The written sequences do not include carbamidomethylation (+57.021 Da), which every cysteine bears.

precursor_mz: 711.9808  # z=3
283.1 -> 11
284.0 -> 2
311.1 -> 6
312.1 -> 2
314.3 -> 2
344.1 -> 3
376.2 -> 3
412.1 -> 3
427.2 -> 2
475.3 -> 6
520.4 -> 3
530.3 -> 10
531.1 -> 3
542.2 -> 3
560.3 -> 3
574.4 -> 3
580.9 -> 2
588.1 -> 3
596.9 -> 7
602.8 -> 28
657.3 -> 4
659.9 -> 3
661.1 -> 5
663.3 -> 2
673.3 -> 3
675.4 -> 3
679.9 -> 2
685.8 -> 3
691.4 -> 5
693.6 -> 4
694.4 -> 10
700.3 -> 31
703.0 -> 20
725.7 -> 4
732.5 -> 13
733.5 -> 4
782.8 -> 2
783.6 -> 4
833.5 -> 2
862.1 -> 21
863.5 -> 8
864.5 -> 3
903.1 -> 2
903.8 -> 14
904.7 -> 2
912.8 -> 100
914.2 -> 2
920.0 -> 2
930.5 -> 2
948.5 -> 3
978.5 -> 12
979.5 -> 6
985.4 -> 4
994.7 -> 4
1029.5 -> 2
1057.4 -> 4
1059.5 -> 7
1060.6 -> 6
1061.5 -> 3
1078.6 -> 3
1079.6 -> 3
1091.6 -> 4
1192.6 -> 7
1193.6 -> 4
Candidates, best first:
1) FYTGTDMGTTPDDFVHAMK	almost certain
PTMs: none | Molecular formula: C94H136N22O31S2 | Monoisotopic mass: 2132.9183 Da | Mass error: +1.1 ppm | Intensity explained: 49%
Peak annotations: y6 = 732.5 | y9 = 1059.5 | y9^2+ = 530.3 | y10^2+ = 580.9 | y12^2+ = 659.9 | y15^2+ = 833.5 | y16^2+ = 862.1 | y17^2+ = 912.8 | b2 = 311.1 | b3 = 412.1 | y17-18^3+ = 602.8 | a2 = 283.1 | y17-18^2+ or y17-17^2+ = 903.8 | y6 isotope = 733.5

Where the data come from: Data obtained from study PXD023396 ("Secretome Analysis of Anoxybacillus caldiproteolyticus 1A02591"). Species of origin: Thermaerobacillus caldiproteolyticus. Sample conditions: strain: 1A02591; material: culture supernatant (secretome); medium: casein medium (0.3% casein, 0.2% yeast extract, artificial seawater, pH 7.5); time: 12 h growth at 55°C; extract: TCA/acetone precipitated proteins, trypsin digest; genome: JAEILW000000000. Protease for the digest: trypsin. Acquisition details: instrument LTQ Orbitrap Elite, fragmentation CID. Fragments were measured at unit resolution, so match them within 0.5 m/z.